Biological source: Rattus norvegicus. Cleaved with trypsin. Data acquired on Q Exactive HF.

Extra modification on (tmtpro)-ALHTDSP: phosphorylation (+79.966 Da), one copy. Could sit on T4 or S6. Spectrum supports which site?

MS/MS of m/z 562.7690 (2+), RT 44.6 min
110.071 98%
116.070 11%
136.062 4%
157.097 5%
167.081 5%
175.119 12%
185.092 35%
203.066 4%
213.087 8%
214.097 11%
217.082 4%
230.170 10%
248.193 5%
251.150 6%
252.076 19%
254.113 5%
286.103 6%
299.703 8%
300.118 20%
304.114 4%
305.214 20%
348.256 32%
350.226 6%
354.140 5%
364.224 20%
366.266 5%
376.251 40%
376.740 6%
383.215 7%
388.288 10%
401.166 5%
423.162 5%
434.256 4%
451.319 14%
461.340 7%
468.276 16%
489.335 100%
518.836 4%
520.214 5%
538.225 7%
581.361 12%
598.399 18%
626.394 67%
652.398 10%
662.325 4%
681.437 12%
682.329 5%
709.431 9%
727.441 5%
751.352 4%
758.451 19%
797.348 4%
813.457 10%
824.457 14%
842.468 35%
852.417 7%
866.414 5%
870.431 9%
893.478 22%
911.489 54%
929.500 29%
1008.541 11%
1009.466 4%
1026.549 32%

Fits S6, not T4: b4²⁺ at 364.224, b4 at 727.441 and b5 at 842.468. The site is S6, that is, (tmtpro)-ALHTDS(ph)P.

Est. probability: 99%
Matched peaks:
110.071: H immonium
116.070: y1
185.092: y2-H3PO4
217.082: int TD
251.150: int LH
300.118: y3-H3PO4
305.214: tag ion
348.256: a1
354.140: int HTD
364.224: b4²⁺
376.251: b1
401.166: y4-H3PO4
461.340: a2
489.335: b2
538.225: y5-H3PO4
598.399: a3
626.394: b3
709.431: b4-H2O
727.441: b4
824.457: b5-H2O
842.468: b5
911.489: b6-H3PO4
1009.466: b6